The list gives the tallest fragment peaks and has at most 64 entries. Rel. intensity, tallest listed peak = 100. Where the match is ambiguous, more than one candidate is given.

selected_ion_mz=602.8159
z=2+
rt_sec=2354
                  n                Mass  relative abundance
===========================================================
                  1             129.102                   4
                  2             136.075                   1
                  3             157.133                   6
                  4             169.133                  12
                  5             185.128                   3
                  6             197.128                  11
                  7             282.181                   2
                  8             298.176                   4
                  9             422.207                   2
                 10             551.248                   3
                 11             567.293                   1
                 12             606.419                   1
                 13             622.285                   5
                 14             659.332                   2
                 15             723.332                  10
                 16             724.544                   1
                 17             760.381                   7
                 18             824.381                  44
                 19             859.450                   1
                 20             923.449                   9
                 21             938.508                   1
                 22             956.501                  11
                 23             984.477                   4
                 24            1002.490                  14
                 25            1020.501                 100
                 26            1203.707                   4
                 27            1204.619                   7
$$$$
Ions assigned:
y4	422.21
y5	551.25
y6	622.29
y7	723.33
y8	824.38
y9	923.45
y10	1020.50
y11^2	567.29
b2	185.13
b3	282.18
y1-H2O	129.10
y7-CH4SO	659.33
y8-CH4SO	760.38
y9-CH4SO	859.45
y10-CH4SO	956.50
y10-H2O	1002.49
a2	157.13
prec	1204.62
int(PV-CO)	169.13
int(PV)	197.13
int(PVT)	298.18
Peptide: ALPVTTAEGM[Oxidation]AK
Est. probability: 99%
Other contenders: none found
PTMs: oxidation on M10
Molecular formula: C51H89N13O18S
Calculated mass: 1203.6169 Da
Precursor mass error: +0.3 ppm
Intensity explained: 95%
Bonds covered: 8 of 11
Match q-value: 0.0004
Order not shown by the fragments: G9-K12

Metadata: Source species: Homo sapiens. Experimental condition: strain: Jurkat; material: cells; health: T-cell acute lymphoblastic leukemia; treatment: lysis with Triton X-100; dose: 0.113% (w/v); detergent concentration: high relative to critical micelle concentration; extract: HLA class I immunoprecipitation (W6/32); fraction: pooled odd fractions. No enzymatic digestion preceded the measurement of these peptides. The measurements were made on Orbitrap Fusion Lumos.